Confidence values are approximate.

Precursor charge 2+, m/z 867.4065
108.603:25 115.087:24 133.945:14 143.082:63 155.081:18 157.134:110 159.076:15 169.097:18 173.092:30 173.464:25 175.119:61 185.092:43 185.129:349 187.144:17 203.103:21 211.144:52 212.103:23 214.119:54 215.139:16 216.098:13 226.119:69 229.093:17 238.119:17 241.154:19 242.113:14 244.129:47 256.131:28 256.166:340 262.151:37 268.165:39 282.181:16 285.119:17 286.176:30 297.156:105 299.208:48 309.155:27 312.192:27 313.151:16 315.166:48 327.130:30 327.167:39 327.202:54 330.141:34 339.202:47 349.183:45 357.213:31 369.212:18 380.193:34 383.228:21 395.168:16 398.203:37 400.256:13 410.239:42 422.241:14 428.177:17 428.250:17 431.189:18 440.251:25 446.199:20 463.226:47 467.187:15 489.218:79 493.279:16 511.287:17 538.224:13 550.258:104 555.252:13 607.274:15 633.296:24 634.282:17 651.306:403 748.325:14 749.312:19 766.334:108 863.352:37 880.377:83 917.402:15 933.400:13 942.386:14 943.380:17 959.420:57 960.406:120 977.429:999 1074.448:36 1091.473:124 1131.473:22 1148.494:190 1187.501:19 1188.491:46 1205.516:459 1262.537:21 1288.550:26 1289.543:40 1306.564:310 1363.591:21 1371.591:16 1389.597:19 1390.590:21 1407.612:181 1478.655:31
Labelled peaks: y1 +R = 175.119, y2 +S = 262.151, y3 +S = 349.183, y4 +N = 463.226, y5 +S = 550.258, y6 +T = 651.306, y7 +D = 766.334, y8 +N = 880.377, y9 +P = 977.429, y9²⁺ = 489.218, y10 +N = 1091.473, y11 +G = 1148.494, y12 +G = 1205.516, y13 +T = 1306.564, y14 +T = 1407.612, y15 +A = 1478.655, b2 +IA = 185.129, b3 +A = 256.166, b4 +A = 327.202, b5 +T = 428.250, y4-NH3 = 446.199, y6-H2O = 633.296, y6-NH3 = 634.282, y7-H2O = 748.325, y7-NH3 = 749.312, y8-NH3 = 863.352, y9-H2O = 959.420, y9-NH3 = 960.406, y10-NH3 = 1074.448, y11-NH3 = 1131.473, y12-H2O = 1187.501, y12-NH3 = 1188.491, y13-H2O = 1288.550, y13-NH3 = 1289.543, y14-H2O = 1389.597, y14-NH3 = 1390.590, b5-H2O = 410.239, b6-H2O = 511.287, a2 = 157.134, a4 = 299.208, a5 = 400.256, internal AA-CO = 115.087, internal AA = 143.082, internal AT-H2O = 155.081, internal TG = 159.076, internal AT = 173.092, internal TT-H2O = 185.092, internal TT = 203.103, internal NP = 212.103, internal AAA = 214.119, internal TGG = 216.098, internal AAT-H2O = 226.119, internal GGN = 229.093, internal AAT = 244.129, internal AAAT = 315.166, internal PND = 327.130, internal TGGN = 330.141, internal PNDT = 428.177
Candidates:
* IAAATTGGNPNDTSNSSR - 99%
Modifications: none; Backbone bonds with an ion: 16 of 17; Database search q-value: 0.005; Protein: 3-hydroxybutyryl-CoA dehydrogenase-like protein (CTHT_0029120, G0S824); Protein positions: 153-170; Taxon: Chaetomium thermophilum; Precursor neutral mass: 1732.798 Da; Stretches of unproven order: I1-A2

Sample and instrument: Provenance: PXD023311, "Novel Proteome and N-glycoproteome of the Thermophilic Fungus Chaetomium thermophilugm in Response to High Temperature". This one is from Thermochaetoides thermophila. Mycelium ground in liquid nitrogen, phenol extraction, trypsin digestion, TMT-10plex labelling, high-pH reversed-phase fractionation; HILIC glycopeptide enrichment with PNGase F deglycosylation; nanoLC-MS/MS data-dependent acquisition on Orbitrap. The sample: strain: CGMCC 3.17990; material: mycelium; medium: CCM medium; time: 3 days growth; temperature: 30, 50 and 55 °C mixed in one TMT set; fraction: 1. Proteolytic enzyme: trypsin. Instrument: Q Exactive Plus (fragmentation by HCD).